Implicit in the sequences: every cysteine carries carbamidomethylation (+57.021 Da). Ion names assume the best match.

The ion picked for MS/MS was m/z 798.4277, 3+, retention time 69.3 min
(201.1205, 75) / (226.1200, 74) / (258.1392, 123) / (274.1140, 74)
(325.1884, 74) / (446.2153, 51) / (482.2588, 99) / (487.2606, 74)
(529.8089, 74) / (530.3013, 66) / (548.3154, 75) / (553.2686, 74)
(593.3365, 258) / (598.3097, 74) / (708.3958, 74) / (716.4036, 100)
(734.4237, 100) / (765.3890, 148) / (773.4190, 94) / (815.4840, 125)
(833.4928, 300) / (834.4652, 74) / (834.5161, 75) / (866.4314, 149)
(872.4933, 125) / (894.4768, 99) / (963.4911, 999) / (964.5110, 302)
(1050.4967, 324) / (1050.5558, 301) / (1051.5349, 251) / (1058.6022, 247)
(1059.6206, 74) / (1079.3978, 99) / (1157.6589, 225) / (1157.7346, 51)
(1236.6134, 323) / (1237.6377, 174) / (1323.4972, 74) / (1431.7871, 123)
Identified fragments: y(9) (963.49) | y(11) (1236.61) | b(8) (833.49) | y(5) (593.34) | b(10) (1058.60) | b(11) (1157.66) | y(8) (866.43) | y(7) (765.39) | b(8)-H2O (815.48) | b(7) (734.42) | b(7)-H2O (716.40) | internal PQ (226.12) | internal VPQ (325.19) | b(10)++ (529.81) | b(16)-H2O++ (834.47)
Putative peptide: VSVPIHTVPQVWSPTGDFIASR (prob. 0.90)
Modifications: none
Calculated monoisotopic mass: 2392.2539 Da
Intensity explained: 52%
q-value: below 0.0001
Precursor neutral mass: 2392.261 Da
Order taken from the database: V1-T7, P9-Q10, W12-S13, G16-D17, F18-R22

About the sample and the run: Source organism: Oncorhynchus mykiss. Proteins were subjected to digestion with trypsin. Instrument: TripleTOF 5600.